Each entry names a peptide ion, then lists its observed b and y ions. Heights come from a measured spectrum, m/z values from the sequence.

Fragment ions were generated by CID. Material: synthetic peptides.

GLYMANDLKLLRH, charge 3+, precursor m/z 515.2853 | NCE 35
1) 171.113; 4 b2
2) 334.176; 9 b3
3) 390.266; 8 y6++
4) 425.262; 1 y3
5) 465.217; 2 b4
6) 503.755; 5 b9++
7) 504.801; 5 y8++
8) 536.254; 1 b5
9) 538.346; 2 y4
10) 540.320; 30 y9++
11) 605.840; 40 y10++
12) 666.441; 1 y5
13) 687.372; 100 y11++
14) 694.890; 5 b12++

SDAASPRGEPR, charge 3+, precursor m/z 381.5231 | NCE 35
1) 175.119; 7 y1
2) 203.066; 25 b2
3) 272.172; 10 y2
4) 274.103; 8 b3
5) 343.167; 2 b7++
6) 345.140; 4 b4
7) 356.198; 6 y6++
8) 399.714; 40 y7++
9) 401.214; 3 y3
10) 435.233; 40 y8++
11) 436.199; 7 b9++
12) 470.752; 100 y9++
13) 528.265; 8 y10++
14) 529.225; 3 b6

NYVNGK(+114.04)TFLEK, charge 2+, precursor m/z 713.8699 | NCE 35
1) 276.155; 10 y2
2) 278.114; 24 b2
3) 377.182; 46 b3
4) 389.239; 18 y3
5) 440.250; 2 y6++
6) 446.220; 11 b7++
7) 468.761; 6 y7++
8) 491.225; 6 b4
9) 525.783; 6 y8++
10) 536.308; 15 y4
11) 548.246; 12 b5
12) 575.317; 60 y9++
13) 576.296; 7 b9++
14) 637.356; 37 y5
15) 656.848; 84 y10++
16) 790.384; 4 b6
17) 879.493; 8 y6
18) 891.432; 9 b7
19) 936.515; 46 y7
20) 1038.500; 7 b8
21) 1050.558; 100 y8
22) 1149.626; 55 y9
23) 1151.584; 21 b9
24) 1280.627; 11 b10

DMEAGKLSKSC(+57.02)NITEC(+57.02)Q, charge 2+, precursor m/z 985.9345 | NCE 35
1) 307.107; 24 y2
2) 376.117; 7 b3
3) 436.150; 5 y3
4) 447.154; 10 b4
5) 504.176; 11 b5
6) 537.197; 29 y4
7) 604.276; 1 b11++
8) 632.271; 13 b6
9) 650.281; 7 y5
10) 661.297; 3 b12++
11) 670.303; 3 y11++
12) 717.839; 8 b13++
13) 734.350; 7 y12++
14) 745.355; 44 b7
15) 762.861; 22 y13++
16) 764.324; 12 y6
17) 768.363; 5 b14++
18) 798.379; 48 y14++
19) 832.387; 37 b8
20) 862.901; 10 y15++
21) 912.900; 50 b16++
22) 924.355; 10 y7
23) 928.421; 100 y16++
24) 960.482; 40 b9
25) 1011.387; 28 y8
26) 1047.514; 8 b10
27) 1139.482; 27 y9
28) 1207.545; 15 b11
29) 1226.514; 54 y10
30) 1321.588; 20 b12
31) 1339.598; 37 y11
32) 1434.672; 76 b13
33) 1467.693; 4 y12
34) 1524.714; 9 y13
35) 1535.719; 23 b14
36) 1595.752; 3 y14
37) 1664.762; 36 b15

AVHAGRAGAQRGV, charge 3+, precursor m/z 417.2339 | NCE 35
1) 171.113; 1 b2
2) 308.172; 6 b3
3) 360.699; 100 b8++
4) 379.209; 2 b4
5) 436.230; 15 b5
6) 471.765; 48 y10++
7) 540.294; 48 y11++

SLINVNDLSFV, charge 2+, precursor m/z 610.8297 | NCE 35
1) 201.123; 4 b2
2) 265.155; 24 y2
3) 314.207; 13 b3
4) 352.187; 12 y3
5) 428.250; 9 b4
6) 465.271; 7 y4
7) 527.319; 81 b5
8) 580.298; 35 y5
9) 641.362; 25 b6
10) 694.341; 100 y6
11) 756.389; 9 b7
12) 793.409; 9 y7
13) 869.473; 28 b8
14) 907.452; 21 y8
15) 956.505; 34 b9
16) 1103.573; 7 b10

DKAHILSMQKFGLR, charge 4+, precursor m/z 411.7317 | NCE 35
1) 226.616; 11 b4++
2) 246.650; 22 y4++
3) 283.158; 11 b5++
4) 288.203; 7 y2
5) 310.698; 4 y5++
6) 339.700; 22 b6++
7) 345.224; 37 y3
8) 360.539; 4 y9+++
9) 374.727; 7 y6++
10) 383.216; 63 b7++
11) 384.878; 11 b10+++
12) 398.234; 52 y10+++
13) 433.901; 11 b11+++
14) 440.247; 11 y7++
15) 448.737; 7 b8++
16) 452.225; 52 b4
17) 452.908; 15 b12+++
18) 467.599; 89 y12+++
19) 483.763; 89 y8++
20) 492.293; 44 y4
21) 510.298; 7 y13+++
22) 512.766; 11 b9++
23) 540.305; 100 y9++
24) 565.309; 11 b5
25) 576.813; 11 b10++
26) 596.847; 11 y10++
27) 620.388; 7 y5

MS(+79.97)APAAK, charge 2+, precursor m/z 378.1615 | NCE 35
1) 147.113; 14 y1
2) 218.150; 13 y2
3) 229.142; 2 y5++
4) 289.187; 3 y3
5) 299.046; 31 b2
6) 312.641; 5 y6++
7) 370.083; 72 b3
8) 386.240; 30 y4
9) 457.277; 52 y5
10) 467.136; 2 b4
11) 538.173; 7 b5
12) 609.210; 9 b6
13) 624.275; 100 y6

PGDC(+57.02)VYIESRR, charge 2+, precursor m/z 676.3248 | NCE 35
1) 270.108; 6 b3
2) 412.225; 1 y6++
3) 418.252; 11 y3
4) 430.139; 5 b4
5) 461.759; 2 y7++
6) 529.208; 6 b5
7) 541.774; 100 y8++
8) 547.295; 5 y4
9) 589.269; 3 b10++
10) 599.288; 17 y9++
11) 627.798; 5 y10++
12) 660.379; 4 y5
13) 692.271; 4 b6
14) 805.355; 4 b7
15) 823.442; 6 y6
16) 922.510; 2 y7
17) 934.398; 7 b8
18) 1177.531; 14 b10

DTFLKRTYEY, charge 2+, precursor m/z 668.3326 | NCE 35
1) 217.082; 2 b2
2) 311.124; 1 y2
3) 364.150; 9 b3
4) 430.219; 2 y6++
5) 431.743; 1 b7++
6) 474.187; 2 y3
7) 477.234; 4 b4
8) 486.761; 11 y7++
9) 513.274; 4 b8++
10) 560.295; 32 y8++
11) 575.235; 1 y4
12) 577.796; 36 b9++
13) 610.819; 100 y9++
14) 731.336; 31 y5
15) 761.430; 8 b6
16) 859.431; 41 y6
17) 862.478; 5 b7
18) 972.515; 22 y7
19) 1025.542; 10 b8
20) 1119.583; 6 y8
21) 1154.584; 3 b9